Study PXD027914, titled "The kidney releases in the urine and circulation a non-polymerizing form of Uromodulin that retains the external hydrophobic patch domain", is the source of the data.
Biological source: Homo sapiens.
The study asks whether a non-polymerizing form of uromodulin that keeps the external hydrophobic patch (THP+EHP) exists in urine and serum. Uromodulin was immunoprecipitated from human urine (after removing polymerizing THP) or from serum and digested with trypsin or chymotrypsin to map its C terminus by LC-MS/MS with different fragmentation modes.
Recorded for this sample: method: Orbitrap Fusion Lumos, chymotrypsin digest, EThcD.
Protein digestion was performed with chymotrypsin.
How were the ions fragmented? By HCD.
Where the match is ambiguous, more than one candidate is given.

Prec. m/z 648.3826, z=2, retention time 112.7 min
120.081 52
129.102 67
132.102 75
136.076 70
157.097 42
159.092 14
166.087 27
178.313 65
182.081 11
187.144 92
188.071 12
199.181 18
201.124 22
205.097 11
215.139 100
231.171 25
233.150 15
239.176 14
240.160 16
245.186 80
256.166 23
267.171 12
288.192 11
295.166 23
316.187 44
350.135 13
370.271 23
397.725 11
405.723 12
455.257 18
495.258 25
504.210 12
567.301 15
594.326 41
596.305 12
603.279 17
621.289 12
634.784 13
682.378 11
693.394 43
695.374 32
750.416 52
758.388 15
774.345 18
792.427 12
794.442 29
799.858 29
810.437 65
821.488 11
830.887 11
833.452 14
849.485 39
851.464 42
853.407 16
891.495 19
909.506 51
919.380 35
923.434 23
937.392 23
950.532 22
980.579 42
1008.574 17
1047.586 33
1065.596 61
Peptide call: TITPPTAQVVGVL
Conf.: 99%
Alternatives: n/a
PTMs: none
Elemental formula: C59H102N14O18
Calculated mass: 1294.7497 Da
Error: +0.8 ppm
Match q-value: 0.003
Measured neutral mass: 1294.751 Da
Fragment assignments: y1 (132.102) | a2 (187.144) | b2 (215.139) | y2 (231.171) | internal-VVG (256.166) | y3 (288.192) | b3 (316.187) | internal-PPTAQ (495.258) | internal-PPTAQV (594.326) | b7 (682.378) | b8-H2O (792.427) | b8 (810.437) | b9-H2O (891.495) | b9 (909.506) | y10 (980.579) | b10 (1008.574) | b11-H2O (1047.586) | b11 (1065.596)